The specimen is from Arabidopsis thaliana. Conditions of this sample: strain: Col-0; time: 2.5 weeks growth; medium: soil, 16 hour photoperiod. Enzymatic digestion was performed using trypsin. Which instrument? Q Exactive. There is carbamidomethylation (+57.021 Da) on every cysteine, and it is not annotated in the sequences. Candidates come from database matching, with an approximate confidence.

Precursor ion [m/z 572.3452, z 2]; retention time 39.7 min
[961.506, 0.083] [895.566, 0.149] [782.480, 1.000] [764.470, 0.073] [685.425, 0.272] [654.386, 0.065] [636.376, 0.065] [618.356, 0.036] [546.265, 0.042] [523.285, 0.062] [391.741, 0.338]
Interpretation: FTLPPNLTLK
Confidence: 0.90
Elemental formula: C55H90N12O14
Theoretical neutral mass: 1142.6699 Da
Error: +5.2 ppm
Explained intensity: 90%
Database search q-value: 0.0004
Precursor neutral mass: 1142.676 Da
Annotation:
ion	m/z
y7++	391.74
internal-PPNLT	523.29
internal-PPNLTL	636.38
y6	685.43
y7-H2O	764.47
y7	782.48
y8	895.57